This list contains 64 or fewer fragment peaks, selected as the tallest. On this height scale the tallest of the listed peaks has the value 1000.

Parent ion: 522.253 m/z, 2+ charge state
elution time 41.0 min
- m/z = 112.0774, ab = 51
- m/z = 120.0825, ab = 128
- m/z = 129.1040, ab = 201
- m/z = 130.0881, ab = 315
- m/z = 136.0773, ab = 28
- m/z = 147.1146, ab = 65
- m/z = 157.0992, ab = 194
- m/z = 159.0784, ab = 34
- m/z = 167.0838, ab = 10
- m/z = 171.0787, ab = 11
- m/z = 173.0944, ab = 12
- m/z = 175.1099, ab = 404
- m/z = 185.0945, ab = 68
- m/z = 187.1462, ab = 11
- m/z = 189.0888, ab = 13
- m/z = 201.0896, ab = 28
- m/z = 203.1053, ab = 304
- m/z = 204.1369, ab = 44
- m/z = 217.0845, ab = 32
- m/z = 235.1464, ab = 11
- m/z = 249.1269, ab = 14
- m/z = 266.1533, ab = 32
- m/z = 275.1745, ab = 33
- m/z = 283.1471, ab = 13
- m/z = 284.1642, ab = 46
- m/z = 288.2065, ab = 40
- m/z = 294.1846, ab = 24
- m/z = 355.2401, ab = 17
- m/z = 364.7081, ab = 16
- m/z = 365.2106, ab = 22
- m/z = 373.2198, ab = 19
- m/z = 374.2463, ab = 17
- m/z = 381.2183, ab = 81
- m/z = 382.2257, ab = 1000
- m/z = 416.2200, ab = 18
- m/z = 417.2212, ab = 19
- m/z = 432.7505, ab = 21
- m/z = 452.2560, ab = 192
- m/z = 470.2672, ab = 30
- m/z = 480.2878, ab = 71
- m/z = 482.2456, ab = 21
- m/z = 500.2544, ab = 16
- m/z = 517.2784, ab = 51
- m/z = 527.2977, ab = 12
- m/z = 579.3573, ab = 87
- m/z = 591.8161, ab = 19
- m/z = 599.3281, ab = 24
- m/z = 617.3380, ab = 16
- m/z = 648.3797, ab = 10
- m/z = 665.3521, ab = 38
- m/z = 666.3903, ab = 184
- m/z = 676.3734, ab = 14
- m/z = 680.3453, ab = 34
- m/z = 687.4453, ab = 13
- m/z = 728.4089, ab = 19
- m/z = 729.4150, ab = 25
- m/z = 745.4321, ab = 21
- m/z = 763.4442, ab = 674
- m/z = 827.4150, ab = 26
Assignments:
120.0825  F immonium
136.0773  Y immonium
189.0888  a2
217.0845  b2
288.2065  y2
500.2544  y5-NH3
517.2784  y5
680.3453  y6
827.4150  y7
Best hit: TDFYGGDLR
Posterior probability: 90%
Alternative assignments: n/a
PTMs: none | Formula: C46H66N12O16 | Calculated mass: 1042.4720 Da | Bond coverage: 4 of 8 | Order not shown by the fragments: T1-D2, G5-D7, L8-R9

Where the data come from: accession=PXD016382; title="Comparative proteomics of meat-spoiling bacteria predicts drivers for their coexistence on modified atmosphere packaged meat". The sample: material: bacterial cells; medium: meat simulation medium; time: exponential growth phase. The sample was digested using trypsin. The instrument in this experiment was Q Exactive HF-X; ions were fragmented by HCD.